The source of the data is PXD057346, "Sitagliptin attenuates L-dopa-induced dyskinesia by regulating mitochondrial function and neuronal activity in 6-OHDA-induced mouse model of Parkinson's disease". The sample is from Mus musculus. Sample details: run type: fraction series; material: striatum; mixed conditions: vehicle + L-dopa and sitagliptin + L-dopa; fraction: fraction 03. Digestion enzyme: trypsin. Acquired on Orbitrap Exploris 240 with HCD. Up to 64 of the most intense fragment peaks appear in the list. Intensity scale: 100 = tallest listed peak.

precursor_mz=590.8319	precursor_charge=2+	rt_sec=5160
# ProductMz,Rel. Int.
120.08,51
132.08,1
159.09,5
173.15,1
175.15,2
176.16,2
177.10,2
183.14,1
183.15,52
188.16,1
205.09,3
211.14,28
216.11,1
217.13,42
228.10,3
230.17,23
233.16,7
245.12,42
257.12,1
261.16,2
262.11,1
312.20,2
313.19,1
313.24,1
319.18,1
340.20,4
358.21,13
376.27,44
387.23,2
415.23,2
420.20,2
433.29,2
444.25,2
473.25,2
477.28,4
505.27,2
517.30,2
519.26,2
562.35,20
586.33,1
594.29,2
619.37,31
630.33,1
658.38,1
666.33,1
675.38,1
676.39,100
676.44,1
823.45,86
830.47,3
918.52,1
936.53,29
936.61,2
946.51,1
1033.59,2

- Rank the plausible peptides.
  FPLFGGWK[+229.1629]
Probability: 99%

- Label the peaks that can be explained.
  - y1, 376.27
- y2, 562.35
- y3, 619.37
- y4, 676.39
- y5, 823.45
- y6, 936.53
- y7, 1033.59
- y7 2+, 517.30
- b2, 245.12
- b3, 358.21
- b4, 505.27
- y4-H2O, 658.38
- b3-H2O, 340.20
- a2, 217.13
- a4, 477.28
- internal-FG-CO, 177.10
- internal-PL-CO, 183.15
- internal-FG, 205.09
- internal-PL, 211.14
- internal-LF-CO, 233.16
- internal-LF, 261.16
- internal-FGG, 262.11
- internal-PLFG, 415.23
- immonium F, 120.08
- immonium W, 159.09
- cleaved tag, 230.17